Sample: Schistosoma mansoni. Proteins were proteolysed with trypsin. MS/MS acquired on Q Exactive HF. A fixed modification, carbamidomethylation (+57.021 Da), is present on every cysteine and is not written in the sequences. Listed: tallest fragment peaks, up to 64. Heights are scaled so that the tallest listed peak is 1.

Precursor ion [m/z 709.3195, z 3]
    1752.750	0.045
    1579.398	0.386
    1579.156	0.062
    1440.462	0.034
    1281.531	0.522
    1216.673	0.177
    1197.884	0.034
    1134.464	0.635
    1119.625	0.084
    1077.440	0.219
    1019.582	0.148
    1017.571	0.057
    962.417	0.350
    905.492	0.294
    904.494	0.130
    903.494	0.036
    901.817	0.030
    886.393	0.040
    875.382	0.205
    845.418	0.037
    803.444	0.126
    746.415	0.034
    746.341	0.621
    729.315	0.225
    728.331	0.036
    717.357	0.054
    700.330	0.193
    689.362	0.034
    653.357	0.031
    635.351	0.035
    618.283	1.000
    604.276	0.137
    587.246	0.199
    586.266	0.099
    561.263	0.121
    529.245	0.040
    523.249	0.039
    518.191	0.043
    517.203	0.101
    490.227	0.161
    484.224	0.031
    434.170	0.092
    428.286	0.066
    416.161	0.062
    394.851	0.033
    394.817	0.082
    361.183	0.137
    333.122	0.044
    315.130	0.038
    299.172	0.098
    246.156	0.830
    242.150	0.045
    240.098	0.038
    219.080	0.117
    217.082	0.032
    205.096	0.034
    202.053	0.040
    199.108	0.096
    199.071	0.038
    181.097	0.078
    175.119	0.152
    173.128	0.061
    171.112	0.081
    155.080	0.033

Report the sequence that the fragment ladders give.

Neutral mass 2124.937 Da (precursor m/z 709.3195, 3+).

Reading from the C-terminal end, the y series starts at water plus a proton (19.018):
y1 175.119: +156.101 = R
y2 246.156: +71.037 = A
y3 361.183: +115.027 = D
y4 490.227: +129.044 = E
y5 561.263: +71.036 = A
y6 618.283: +57.020 = G
y7 746.341: +128.058 = Q
y8 875.382: +129.041 = E
y9 962.417: +87.035 = S
y10 1077.440: +115.023 = D
y11 1134.464: +57.024 = G
y12 1281.531: +147.067 = F
Interval from the last y ion to the full peptide (MH+): 844.41 = a gap of unknown composition

Take a proton (1.007) as the start and read the b series from the N-terminus:
b2 219.080: +218.073 = possibly A + M(+15.99), or M + S
b3 333.122: +114.042 = N
b4 434.170: +101.048 = T
b6 604.276: +170.106 = possibly A + V, or G + L/I
b7 717.357: +113.081 = L/I
b8 845.418: +128.061 = Q

Sequence with mass gaps: [218.073 Da]NT[170.106 Da]LQFGDSEQGAEDAR. L is written for L/I.

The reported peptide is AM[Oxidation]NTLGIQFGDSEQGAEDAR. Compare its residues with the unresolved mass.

218.073 = AM[Oxidation] (calculated 218.073)
170.106 = LG (calculated 170.106)
Peptide mass: 2124.938 Da (calculated).

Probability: 0.99
Explained peaks:
b_2-CH4SO+: 155.080
LG internal: 171.112
y_1+: 175.119
y_3++: 181.097
SE-H2O internal: 199.071
FG internal: 205.096
SE internal: 217.082
b_2+: 219.080
IQ internal: 242.150
y_2+: 246.156
GIQ internal: 299.172
EQG internal: 315.130
b_3+: 333.122
y_3+: 361.183
b_4-H2O+: 416.161
b_4+: 434.170
y_4+: 490.227
b_5-H2O+: 529.245
y_5+: 561.263
b_6-H2O+: 586.266
b_6-NH3+: 587.246
b_6+: 604.276
y_6+: 618.283
b_7-CH4SO+: 653.357
a_7+: 689.362
b_7-NH3+: 700.330
b_7+: 717.357
y_7-H2O+: 728.331
y_7-NH3+: 729.315
y_7+: 746.341
b_8+: 845.418
y_8+: 875.382
y_9+: 962.417
y_10+: 1077.440
y_11+: 1134.464
y_12+: 1281.531